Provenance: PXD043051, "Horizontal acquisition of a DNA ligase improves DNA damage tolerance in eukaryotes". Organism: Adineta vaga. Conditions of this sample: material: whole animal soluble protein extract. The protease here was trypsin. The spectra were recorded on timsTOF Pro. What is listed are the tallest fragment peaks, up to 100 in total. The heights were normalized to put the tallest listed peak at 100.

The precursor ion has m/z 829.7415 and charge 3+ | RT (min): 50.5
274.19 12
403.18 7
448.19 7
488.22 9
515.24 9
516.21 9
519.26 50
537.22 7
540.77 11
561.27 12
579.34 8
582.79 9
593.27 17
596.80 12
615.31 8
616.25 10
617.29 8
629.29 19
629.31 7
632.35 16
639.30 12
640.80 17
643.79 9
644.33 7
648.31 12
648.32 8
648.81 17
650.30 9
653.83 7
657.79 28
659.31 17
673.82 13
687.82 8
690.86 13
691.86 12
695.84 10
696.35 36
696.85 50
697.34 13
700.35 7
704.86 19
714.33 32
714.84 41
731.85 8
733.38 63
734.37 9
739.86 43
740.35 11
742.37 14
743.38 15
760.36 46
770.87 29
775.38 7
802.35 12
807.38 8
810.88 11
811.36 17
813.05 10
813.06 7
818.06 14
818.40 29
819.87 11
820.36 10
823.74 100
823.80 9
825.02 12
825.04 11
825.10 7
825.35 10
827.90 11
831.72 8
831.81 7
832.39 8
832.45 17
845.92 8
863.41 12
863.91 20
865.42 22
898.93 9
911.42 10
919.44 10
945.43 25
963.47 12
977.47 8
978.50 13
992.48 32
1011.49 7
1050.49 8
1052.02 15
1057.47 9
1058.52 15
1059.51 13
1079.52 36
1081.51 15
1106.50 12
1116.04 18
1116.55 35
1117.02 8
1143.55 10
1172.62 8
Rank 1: QQEFLLGHNNNISC(cam)VTISNNGK, very likely, 90%
Mods: carbamidomethylation on C14
Chemical formula: C104H167N33O36S
Calculated mass: 2486.1972 Da
Cleavages seen: 9 of 21
Neutral mass: 2486.203 Da
Interpreted peaks:
precursor-H2O^3	823.74
y7	733.38
y5	519.26
b12-NH3^2+i	696.85
b13-NH3^2	739.86
b12-NH3^2	696.35
y10	1079.52
y20^2+i	1116.55
y9	992.48
b5-NH3	629.29
b12^2	704.86
y20^2	1116.04
b11^2+i	648.81
y8	832.45
y6	632.35
b6-NH3	742.37
b11^2	648.31
y11^2	596.80
b11-H2O^2	639.30
y15-NH3^2	827.90
b14-NH3^2	819.87
b12-H2O^2	695.84
b16-H2O^2	919.44
b4-NH3	516.21
y6-NH3	615.31
b9-NH3	1050.49
y12^2	653.83